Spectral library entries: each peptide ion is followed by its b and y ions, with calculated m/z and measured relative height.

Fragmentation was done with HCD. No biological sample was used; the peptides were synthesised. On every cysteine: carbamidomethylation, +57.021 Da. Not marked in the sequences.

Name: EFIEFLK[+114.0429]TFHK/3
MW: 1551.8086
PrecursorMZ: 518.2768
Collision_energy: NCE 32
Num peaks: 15
147.113 370 y1
277.118 410 b2
284.172 320 y2
387.716 220 y5++
390.202 230 b3
431.240 240 y3
444.259 440 y6++
517.793 999 y7++
532.288 679 y4
582.314 809 y8++
638.856 390 y9++
774.426 909 y5
887.510 490 y6
1034.578 390 y7
1163.621 100 y8

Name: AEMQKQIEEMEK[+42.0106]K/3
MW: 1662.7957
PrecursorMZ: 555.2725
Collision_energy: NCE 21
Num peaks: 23
147.113 50 y1
201.087 210 b2
317.218 40 y2
358.673 20 b6++
415.215 50 b7++
418.197 10 y6++
446.261 50 y3
460.186 10 b4
474.739 20 y7++
479.737 130 b8++
544.258 120 b9++
577.301 110 y4
602.816 120 y9++
666.845 160 y10++
706.344 210 y5
716.340 120 b6
732.365 999 y11++
796.887 80 y12++
829.424 60 b7
835.387 190 y6
948.471 20 y7
958.466 20 b8
1087.509 40 b9

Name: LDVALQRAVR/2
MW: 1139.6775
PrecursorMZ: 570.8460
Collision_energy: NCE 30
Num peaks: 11
175.119 140 y1
229.118 60 b2
328.187 50 b3
345.224 20 y3
399.224 40 b4
407.256 20 y7++
456.791 999 y8++
514.304 20 y9++
796.468 80 b7
867.505 20 b8
966.573 80 b9

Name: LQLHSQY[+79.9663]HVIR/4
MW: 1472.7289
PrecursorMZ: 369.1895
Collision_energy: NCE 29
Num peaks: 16
175.119 490 y1
242.150 130 b2
262.669 240 y4++
288.203 619 y2
373.841 939 y8+++
384.184 160 y5++
387.271 849 y3
411.536 260 y9+++
448.213 639 y6++
491.729 999 y7++
524.330 360 y4
560.258 470 y8++
616.800 30 y9++
767.360 320 y5
895.419 40 y6
982.451 220 y7

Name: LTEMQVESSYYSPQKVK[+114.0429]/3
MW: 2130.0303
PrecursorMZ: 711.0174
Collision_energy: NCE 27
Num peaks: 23
215.139 200 b2
261.156 230 y1
344.182 70 b3
357.219 470 y5++
360.224 120 y2
400.735 150 y6++
475.222 40 b4
488.319 140 y3
603.281 70 b5
616.378 70 y4
702.349 220 b6
713.430 999 y5
715.352 50 y11++
764.886 60 y12++
800.462 599 y6
831.392 100 b7
894.435 60 y14++
958.957 60 y15++
963.526 280 y7
1009.480 130 y16++
1126.589 110 y8
1168.519 40 b10
1300.653 70 y10

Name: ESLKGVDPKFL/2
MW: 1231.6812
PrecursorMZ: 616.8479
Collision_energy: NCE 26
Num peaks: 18
217.082 50 b2
279.170 370 y2
330.166 30 b3
407.265 50 y3
452.269 40 y8++
458.261 40 b4
477.766 60 b9++
504.318 999 y4
508.811 30 y9++
515.282 20 b5
551.301 270 b10++
614.351 100 b6
619.345 30 y5
729.378 999 b7
775.435 100 y7
826.430 20 b8
903.530 30 y8
954.525 130 b9

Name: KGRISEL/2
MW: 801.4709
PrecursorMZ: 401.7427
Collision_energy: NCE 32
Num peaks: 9
132.102 260 y1
271.674 50 b5++
336.195 120 b6++
342.225 50 b3
455.309 30 b4
542.341 30 b5
617.362 40 y5
671.383 170 b6
674.383 999 y6

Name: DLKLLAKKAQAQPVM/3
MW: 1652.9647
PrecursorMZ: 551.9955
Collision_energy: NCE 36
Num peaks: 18
150.058 999 y1
229.118 120 b2
249.127 100 y2
292.194 10 b5++
327.713 30 b6++
346.180 230 y3
357.213 130 b3
455.808 10 b8++
470.297 380 b4
491.326 20 b9++
555.356 100 b10++
583.381 160 b5
590.874 90 b11++
654.419 70 b6
654.904 559 b12++
703.430 50 b13++
752.964 40 b14++
782.513 20 b7

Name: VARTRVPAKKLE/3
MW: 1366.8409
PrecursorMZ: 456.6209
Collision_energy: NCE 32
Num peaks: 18
148.060 310 y1
261.145 150 y2
292.685 100 b5++
327.214 20 b3
342.219 20 b6++
343.216 30 y6++
389.239 40 y3
426.264 50 b8++
490.312 300 b9++
517.334 30 y4
554.359 999 b10++
584.363 10 b5
588.372 30 y5
610.901 210 b11++
634.893 10 y11++
685.424 40 y6
851.521 20 b8
979.616 10 b9

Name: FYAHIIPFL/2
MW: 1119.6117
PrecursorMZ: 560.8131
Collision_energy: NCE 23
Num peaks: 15
132.102 270 y1
279.170 140 y2
311.139 20 b2
373.205 30 b6++
376.223 739 y3
382.176 20 b3
421.732 360 b7++
489.307 20 y4
495.266 120 b8++
519.235 40 b4
632.319 230 b5
745.403 999 b6
810.487 30 y7
842.456 80 b7
989.524 460 b8

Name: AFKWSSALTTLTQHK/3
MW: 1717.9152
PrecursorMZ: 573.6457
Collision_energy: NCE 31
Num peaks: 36
147.113 549 y1
219.113 200 b2
284.172 360 y2
313.685 100 y5++
347.208 30 b3
354.179 40 b6++
364.208 170 y6++
389.698 40 b7++
412.230 110 y3
414.732 330 y7++
446.240 60 b8++
471.274 110 y8++
496.764 80 b9++
513.278 779 y4
533.287 150 b4
547.287 50 b10++
550.309 150 y10++
593.825 140 y11++
620.319 90 b5
626.362 669 y5
654.353 60 b12++
686.865 240 y12++
707.351 140 b6
718.383 50 b13++
727.410 999 y6
750.912 300 y13++
778.388 729 b7
824.446 50 y14++
828.457 959 y7
891.472 240 b8
941.541 150 y8
992.520 40 b9
1012.579 40 y9
1093.568 30 b10
1099.611 60 y10
1186.643 70 y11

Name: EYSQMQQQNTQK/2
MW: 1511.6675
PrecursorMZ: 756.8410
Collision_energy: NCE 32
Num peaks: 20
147.113 353 y1
275.171 246 y2
293.113 415 b2
376.219 446 y3
380.145 77 b3
437.723 31 y7++
490.262 599 y4
503.243 77 y8++
508.204 108 b4
610.788 61 y10++
618.321 553 y5
639.244 108 b5
692.320 31 y11++
746.379 753 y6
767.303 46 b6
874.438 815 y7
895.361 31 b7
1005.478 999 y8
1133.537 154 y9
1220.569 446 y10

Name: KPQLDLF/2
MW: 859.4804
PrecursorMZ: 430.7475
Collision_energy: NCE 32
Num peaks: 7
166.086 999 y1
226.155 190 b2
279.170 70 y2
354.214 150 b3
467.298 160 b4
582.325 669 b5
695.409 440 b6

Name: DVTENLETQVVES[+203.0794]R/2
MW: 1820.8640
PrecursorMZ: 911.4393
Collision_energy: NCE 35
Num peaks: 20
175.119 490 y1
215.103 879 b2
316.150 509 b3
445.193 160 b4
465.230 440 y2
559.236 230 b5
594.273 300 y3
672.320 559 b6
693.341 310 y4
792.410 250 y5
902.410 100 b8
920.468 220 y6
1021.516 719 y7
1030.469 80 b9
1129.537 130 b10
1150.559 999 y8
1263.643 280 y9
1377.686 350 y10
1506.728 50 y11
1607.776 50 y12